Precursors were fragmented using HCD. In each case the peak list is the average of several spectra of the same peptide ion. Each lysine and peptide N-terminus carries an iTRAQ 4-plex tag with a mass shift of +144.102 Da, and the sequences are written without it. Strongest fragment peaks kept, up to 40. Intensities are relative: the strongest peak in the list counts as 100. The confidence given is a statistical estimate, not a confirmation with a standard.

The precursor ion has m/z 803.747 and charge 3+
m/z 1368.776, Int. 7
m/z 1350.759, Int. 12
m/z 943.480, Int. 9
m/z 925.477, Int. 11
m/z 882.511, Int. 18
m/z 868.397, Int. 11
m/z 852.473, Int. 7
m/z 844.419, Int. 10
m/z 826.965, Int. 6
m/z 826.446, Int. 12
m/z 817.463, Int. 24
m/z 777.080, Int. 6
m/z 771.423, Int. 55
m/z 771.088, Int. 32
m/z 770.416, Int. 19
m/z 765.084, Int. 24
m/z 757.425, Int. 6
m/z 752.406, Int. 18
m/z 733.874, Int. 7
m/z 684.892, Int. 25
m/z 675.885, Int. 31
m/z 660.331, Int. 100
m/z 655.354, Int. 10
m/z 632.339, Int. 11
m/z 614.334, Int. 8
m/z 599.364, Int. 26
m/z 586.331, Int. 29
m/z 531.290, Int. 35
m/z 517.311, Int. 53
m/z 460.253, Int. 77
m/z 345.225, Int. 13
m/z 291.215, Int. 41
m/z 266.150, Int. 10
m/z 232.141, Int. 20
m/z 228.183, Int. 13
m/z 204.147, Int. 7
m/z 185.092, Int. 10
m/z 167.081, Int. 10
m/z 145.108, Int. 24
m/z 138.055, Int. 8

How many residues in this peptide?
Number of residues: 19.

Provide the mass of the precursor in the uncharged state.
The expression (m/z − 1.00728) × 3 evaluates to 2408.219 Da.

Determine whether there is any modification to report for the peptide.
Yes, specifically phosphorylation on S16.

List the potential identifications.
SLDAEPSVPSAAKPSS[Phospho]PEK
How sure: 0.95

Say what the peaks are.
145.11 intact tag, 167.08 int(PS-H2O), 185.09 int(PS), 204.15 a1, 232.14 b1, 291.22 y1, 345.23 b2, 460.25 b3, 517.31 y3, 531.29 b4, 586.33 y4-H3PO4, 599.36 int(PSAAK), 632.34 a5, 660.33 b5, 684.89 y11-H3PO4^2, 733.87 y11^2, 770.42 y6-H3PO4, 771.09 parent-H3PO4^3, 771.42 b13^2, 844.42 b7, 868.40 y6, 925.48 b8-H2O, 943.48 b8, 1368.78 y11-H3PO4

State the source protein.
Pogo transposable element with ZNF domain (Pogz, Q8BZH4), residues 407 to 425.

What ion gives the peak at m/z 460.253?
The peak at m/z 460.253 comes from b3, that is, the first 3 residues (SLD), charge 1+.

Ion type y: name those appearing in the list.
y1, y3, y6 and y11.